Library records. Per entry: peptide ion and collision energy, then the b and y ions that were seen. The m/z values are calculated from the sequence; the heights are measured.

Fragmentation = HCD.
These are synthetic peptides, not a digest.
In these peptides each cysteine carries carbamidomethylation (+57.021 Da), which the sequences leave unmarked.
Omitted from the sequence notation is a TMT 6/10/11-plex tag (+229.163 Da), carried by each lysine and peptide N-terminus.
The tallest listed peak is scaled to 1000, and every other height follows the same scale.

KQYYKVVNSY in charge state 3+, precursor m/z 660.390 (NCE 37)
182.081, 640 "y1+"
269.113, 740 "y2+"
294.218, 580 "b1++"
358.247, 900 "b2++"
383.156, 200 "y3+"
439.779, 880 "b3++"
521.310, 700 "b4++"
587.428, 460 "b1+"
699.939, 1000 "b5++"
715.487, 180 "b2+"
749.473, 580 "b6++"
799.008, 360 "b7++"
856.029, 280 "b8++"
938.551, 400 "y6+"
1101.614, 200 "y7+"

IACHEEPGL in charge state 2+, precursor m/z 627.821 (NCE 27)
189.123, 70 "y2+"
286.176, 1000 "y3+"
343.254, 20 "b1+"
356.194, 70 "b4++"
414.291, 20 "b2+"
415.219, 50 "y4+"
420.715, 260 "b5++"
485.237, 830 "b6++"
533.763, 160 "b7++"
562.274, 160 "b8++"
574.322, 60 "b3+"
711.381, 90 "b4+"
840.424, 170 "b5+"
969.466, 760 "b6+"

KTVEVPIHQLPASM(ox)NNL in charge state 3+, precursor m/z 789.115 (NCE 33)
132.102, 20 "y1+"
246.145, 60 "y2+"
294.218, 30 "b1++"
344.742, 40 "b2++"
360.188, 40 "y3+"
394.276, 80 "b3++"
458.797, 300 "b4++"
507.223, 20 "y4+"
508.331, 420 "b5++"
556.858, 260 "b6++"
587.428, 40 "b1+"
594.255, 20 "y5+"
613.400, 610 "b7++"
681.929, 730 "b8++"
745.958, 1000 "b9++"
762.345, 130 "y7+"
787.544, 20 "b3+"
802.500, 660 "b10++"
851.027, 20 "b11++"
875.429, 20 "y8+"
886.545, 70 "b12++"
916.587, 130 "b4+"
930.061, 20 "b13++"
1015.655, 220 "b5+"
1060.601, 10 "b15++"
1112.708, 30 "b6+"
1225.792, 170 "b7+"
1362.851, 20 "b8+"
1490.910, 10 "b9+"

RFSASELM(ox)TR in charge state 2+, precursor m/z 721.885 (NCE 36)
175.119, 1000 "y1+"
276.167, 320 "y2+"
386.271, 500 "b1+"
389.724, 20 "b5++"
454.245, 330 "b6++"
510.787, 320 "b7++"
533.340, 60 "b2+"
536.286, 160 "y4+"
584.305, 140 "b8++"
620.372, 30 "b3+"
634.829, 100 "b9++"
691.409, 80 "b4+"
752.361, 30 "y6+"
778.441, 70 "b5+"
823.398, 20 "y7+"
907.484, 710 "b6+"
910.430, 70 "y8+"
1020.568, 220 "b7+"
1057.498, 180 "y9+"
1167.603, 40 "b8+"
1268.651, 90 "b9+"

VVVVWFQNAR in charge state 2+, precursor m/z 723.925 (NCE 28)
175.119, 300 "y1+"
246.156, 40 "y2+"
329.239, 1000 "b1+"
360.199, 70 "y3+"
428.307, 620 "b2+"
488.258, 80 "y4+"
527.375, 480 "b3+"
626.444, 610 "b4+"
635.326, 120 "y5+"
812.523, 210 "b5+"
821.405, 310 "y6+"
920.474, 290 "y7+"
959.592, 110 "b6+"
1019.542, 290 "y8+"
1087.650, 70 "b7+"
1118.611, 670 "y9+"

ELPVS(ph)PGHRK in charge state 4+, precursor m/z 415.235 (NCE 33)
275.175, 70 "y5+++"
335.222, 40 "y3++"
359.213, 690 "b1+"
363.732, 100 "y4++"
376.276, 80 "y1+"
396.215, 50 "y8+++"
412.259, 460 "y5++"
472.297, 1000 "b2+"
495.758, 30 "y6++"
593.818, 10 "y8++"
668.418, 20 "b4+"

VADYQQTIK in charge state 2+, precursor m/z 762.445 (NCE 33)
329.239, 520 "b1+"
376.276, 750 "y1+"
400.276, 250 "b2+"
489.360, 240 "y2+"
515.303, 1000 "b3+"
590.407, 270 "y3+"
678.366, 170 "b4+"
718.466, 210 "y4+"
806.425, 230 "b5+"
846.525, 130 "y5+"
934.483, 140 "b6+"
1009.588, 390 "y6+"
1035.531, 150 "b7+"
1124.615, 120 "y7+"
1148.615, 110 "b8+"
1195.652, 250 "y8+"

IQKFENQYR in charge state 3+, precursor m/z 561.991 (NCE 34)
175.119, 740 "y1+"
338.182, 60 "y2+"
343.254, 250 "b1+"
414.789, 370 "b3++"
471.313, 90 "b2+"
488.323, 380 "b4++"
552.845, 820 "b5++"
580.284, 380 "y4+"
607.330, 200 "y7++"
609.866, 560 "b6++"
671.359, 710 "y8++"
673.895, 1000 "b7++"
709.326, 80 "y5+"
755.427, 640 "b8++"
856.395, 160 "y6+"